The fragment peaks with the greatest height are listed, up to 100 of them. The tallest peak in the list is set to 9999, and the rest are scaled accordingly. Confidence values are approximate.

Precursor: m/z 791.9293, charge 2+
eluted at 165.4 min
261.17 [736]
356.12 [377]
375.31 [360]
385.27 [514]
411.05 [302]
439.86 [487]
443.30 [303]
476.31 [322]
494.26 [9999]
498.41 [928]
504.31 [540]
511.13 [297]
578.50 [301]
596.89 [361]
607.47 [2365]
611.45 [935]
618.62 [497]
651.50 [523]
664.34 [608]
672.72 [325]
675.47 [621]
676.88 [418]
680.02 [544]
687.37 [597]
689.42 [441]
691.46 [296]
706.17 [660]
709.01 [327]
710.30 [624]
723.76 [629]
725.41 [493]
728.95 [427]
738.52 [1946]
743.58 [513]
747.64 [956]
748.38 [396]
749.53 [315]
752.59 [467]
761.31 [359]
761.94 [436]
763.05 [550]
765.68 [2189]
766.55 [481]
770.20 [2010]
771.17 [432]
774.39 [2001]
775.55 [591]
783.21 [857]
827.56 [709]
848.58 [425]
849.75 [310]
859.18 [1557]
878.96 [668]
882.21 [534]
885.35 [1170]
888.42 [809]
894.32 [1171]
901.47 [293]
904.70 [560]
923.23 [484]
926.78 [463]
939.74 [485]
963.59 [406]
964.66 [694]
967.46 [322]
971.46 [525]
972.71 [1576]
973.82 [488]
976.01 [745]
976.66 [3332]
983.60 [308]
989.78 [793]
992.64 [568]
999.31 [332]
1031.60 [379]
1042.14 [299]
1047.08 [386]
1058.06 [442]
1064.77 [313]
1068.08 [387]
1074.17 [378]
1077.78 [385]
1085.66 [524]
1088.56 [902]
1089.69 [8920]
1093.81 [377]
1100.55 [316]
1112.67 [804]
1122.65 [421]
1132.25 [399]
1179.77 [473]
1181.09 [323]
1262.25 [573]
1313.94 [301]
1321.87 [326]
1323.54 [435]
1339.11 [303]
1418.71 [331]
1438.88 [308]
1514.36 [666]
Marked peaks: y4 = 494.26, y5 = 607.47, y6 = 738.52, y8 = 972.71, y9 = 1085.66, b3 = 385.27, b4 = 498.41, b5 = 611.45, b8 = 976.66, b9 = 1089.69, y4-18 = 476.31, b7-18 = 827.56, precursor-18^2+ = 783.21, y8 iso1 = 973.82
Putative IDs:
1. (carb)-LIDLLSFMLPSYK 90%
Mods: carbamylation on the N-terminus; Elemental formula: C75H119N15O20S; Matched intensity: 41%; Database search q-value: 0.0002; Source protein: Nucleotide-binding protein YvcJ (yvcJ, O06973); Position in protein: 233-245

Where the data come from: This sample is of Bacillus subtilis subsp. subtilis str. 168 origin. It compares small protein enrichment on small-pore solid phase material, alternative proteases to trypsin (Lys-C, Arg-C, chymotrypsin) and a proteogenomic search database, and applies the protocol to cells grown under 14 conditions. Sample details: strain: 168 trp+; material: cells; extract: Lys-C digest; method: LTQ Orbitrap Elite, CID. The digestion used trypsin. For these spectra the fragmentation method was CID. Fragment tolerance: 0.5 m/z.